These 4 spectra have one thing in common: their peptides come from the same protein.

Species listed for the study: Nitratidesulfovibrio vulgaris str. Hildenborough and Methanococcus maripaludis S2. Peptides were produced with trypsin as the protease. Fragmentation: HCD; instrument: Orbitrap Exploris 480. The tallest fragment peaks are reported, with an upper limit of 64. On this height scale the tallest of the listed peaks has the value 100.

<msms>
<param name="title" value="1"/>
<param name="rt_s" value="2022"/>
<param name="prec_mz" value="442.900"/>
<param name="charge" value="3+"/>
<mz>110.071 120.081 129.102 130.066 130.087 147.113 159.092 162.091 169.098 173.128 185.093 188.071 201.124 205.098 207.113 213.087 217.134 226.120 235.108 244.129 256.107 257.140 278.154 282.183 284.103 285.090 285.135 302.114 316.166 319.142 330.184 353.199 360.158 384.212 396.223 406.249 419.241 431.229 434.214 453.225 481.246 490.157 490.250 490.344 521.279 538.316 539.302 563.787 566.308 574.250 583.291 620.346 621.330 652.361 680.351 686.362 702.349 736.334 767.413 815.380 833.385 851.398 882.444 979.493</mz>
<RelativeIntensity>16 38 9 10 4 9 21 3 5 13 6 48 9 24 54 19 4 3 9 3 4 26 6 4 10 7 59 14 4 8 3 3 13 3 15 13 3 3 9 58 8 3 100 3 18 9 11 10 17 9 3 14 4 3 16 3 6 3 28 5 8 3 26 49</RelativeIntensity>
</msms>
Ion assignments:
147.113 y1 +K
278.154 y2 +M
406.249 y3 +K
521.279 y4 +D
620.346 y5 +V
767.413 y6 +F
384.212 y6++
882.444 y7 +D
979.493 y8 +P
490.250 y8++
563.787 y9++ +F
201.124 b2 +IS
129.102 y1-H2O
130.087 y1-NH3
481.246 y8-H2O++
330.184 b3-H2O
173.128 a2
360.158 int. FPD
574.250 int. PDFVD
702.349 int. PDFVDK
120.081 immonium F
Proposed peptide: ISFPDFVDKMK - high

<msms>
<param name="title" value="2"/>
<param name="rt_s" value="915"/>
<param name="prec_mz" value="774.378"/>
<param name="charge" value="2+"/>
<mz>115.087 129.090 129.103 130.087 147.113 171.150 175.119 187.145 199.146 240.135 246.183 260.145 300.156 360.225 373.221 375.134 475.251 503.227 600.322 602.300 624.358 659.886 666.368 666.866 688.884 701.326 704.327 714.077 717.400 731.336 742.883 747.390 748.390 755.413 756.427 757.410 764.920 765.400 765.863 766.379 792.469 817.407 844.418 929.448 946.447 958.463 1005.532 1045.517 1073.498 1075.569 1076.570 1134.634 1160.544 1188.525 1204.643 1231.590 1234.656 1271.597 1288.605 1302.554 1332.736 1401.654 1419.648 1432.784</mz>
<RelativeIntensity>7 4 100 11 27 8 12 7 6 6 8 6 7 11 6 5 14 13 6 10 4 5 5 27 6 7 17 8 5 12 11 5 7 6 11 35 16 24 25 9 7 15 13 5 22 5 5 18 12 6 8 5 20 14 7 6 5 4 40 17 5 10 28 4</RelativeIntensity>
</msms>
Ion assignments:
147.113 y1 +K
246.183 y2 +V
360.225 y3 +N
475.251 y4 +D
704.327 y6 +ND
817.407 y7 +I
946.447 y8 +E
1045.517 y9 +V
1160.544 y10 +D
1231.590 y11 +A
1288.605 y12 +G
1419.648 y13 +M
260.145 b2 +KM
503.227 b5 +GAD
602.300 b6 +V
731.336 b7 +E
844.418 b8 +I
958.463 b9 +N
1073.498 b10 +D
1188.525 b11 +D
1302.554 b12 +N
1401.654 b13 +V
701.326 b13++
129.103 y1-H2O
130.087 y1-NH3
1271.597 y12-NH3
765.863 precursor-NH3++
375.134 int. MGAD
Proposed peptide: KMGADVEINDDNVK - high

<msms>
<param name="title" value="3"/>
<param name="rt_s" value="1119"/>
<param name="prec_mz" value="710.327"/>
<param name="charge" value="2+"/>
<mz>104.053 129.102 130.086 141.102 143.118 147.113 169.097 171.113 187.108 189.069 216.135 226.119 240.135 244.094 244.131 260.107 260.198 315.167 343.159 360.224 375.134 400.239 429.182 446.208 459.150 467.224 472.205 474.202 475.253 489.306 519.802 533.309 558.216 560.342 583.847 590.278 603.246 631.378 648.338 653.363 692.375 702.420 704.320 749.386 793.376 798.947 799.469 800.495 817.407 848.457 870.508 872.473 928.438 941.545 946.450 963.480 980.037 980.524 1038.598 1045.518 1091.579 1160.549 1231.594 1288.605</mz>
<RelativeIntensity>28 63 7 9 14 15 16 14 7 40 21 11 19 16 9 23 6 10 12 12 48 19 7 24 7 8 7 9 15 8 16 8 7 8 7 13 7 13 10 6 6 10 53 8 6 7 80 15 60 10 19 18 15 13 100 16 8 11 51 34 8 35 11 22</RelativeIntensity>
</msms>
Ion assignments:
147.113 y1 +K
360.224 y3 +NV
475.253 y4 +D
590.278 y5 +D
704.320 y6 +N
817.407 y7 +I
946.450 y8 +E
1045.518 y9 +V
1160.549 y10 +D
1231.594 y11 +A
1288.605 y12 +G
189.069 b2 +MG
260.107 b3 +A
375.134 b4 +D
474.202 b5 +V
603.246 b6 +E
129.102 y1-H2O
130.086 y1-NH3
928.438 y8-H2O
446.208 a5
244.094 int. GAD
459.150 int. NDDN
472.205 int. EIND
104.053 immonium M
Proposed peptide: MGADVEINDDNVK - high

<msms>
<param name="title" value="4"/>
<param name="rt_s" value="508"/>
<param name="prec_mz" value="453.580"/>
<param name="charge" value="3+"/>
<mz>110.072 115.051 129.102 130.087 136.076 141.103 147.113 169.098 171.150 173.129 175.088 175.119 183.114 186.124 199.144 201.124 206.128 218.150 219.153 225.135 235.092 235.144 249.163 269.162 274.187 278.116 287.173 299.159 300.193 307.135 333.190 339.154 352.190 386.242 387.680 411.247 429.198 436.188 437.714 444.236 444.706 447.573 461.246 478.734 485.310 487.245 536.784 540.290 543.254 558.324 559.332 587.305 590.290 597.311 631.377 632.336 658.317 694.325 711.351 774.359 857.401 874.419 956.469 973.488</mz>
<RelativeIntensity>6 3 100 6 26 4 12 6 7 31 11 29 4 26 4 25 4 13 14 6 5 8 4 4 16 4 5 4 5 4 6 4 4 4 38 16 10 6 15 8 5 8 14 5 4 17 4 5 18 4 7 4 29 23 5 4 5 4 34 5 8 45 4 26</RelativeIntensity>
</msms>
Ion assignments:
175.119 y1 +R
274.187 y2 +V
411.247 y3 +H
206.128 y3++
540.290 y4 +E
597.311 y5 +G
299.159 y5++
711.351 y6 +N
874.419 y7 +Y
437.714 y7++
973.488 y8 +V
487.245 y8++
536.784 y9++ +V
587.305 y10++ +T
186.124 b2 +GK
287.173 b3 +T
386.242 b4 +V
485.310 b5 +V
694.325 y6-NH3
429.198 y7-NH3++
956.469 y8-NH3
478.734 y8-NH3++
169.098 b2-NH3
269.162 b3-H2O
447.573 precursor-H2O+++
171.150 int. VV-CO
173.129 int. TV-CO
183.114 int. TV-H2O
199.144 int. VV
201.124 int. TV
278.116 int. YN
300.193 int. TVV
110.072 immonium H
136.076 immonium Y
Proposed peptide: GKTVVYNGEHVR - high

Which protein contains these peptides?
3-phosphoshikimate 1-carboxyvinyltransferase (aroA, Q6LXY8, Methanococcus maripaludis).

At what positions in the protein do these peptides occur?
KMGADVEINDDNVK (279-292), MGADVEINDDNVK (280-292), GKTVVYNGEHVR (325-336), ISFPDFVDKMK (410-420).

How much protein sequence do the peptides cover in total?
Residues covered: 37; residues in the protein: 429; coverage: 9%.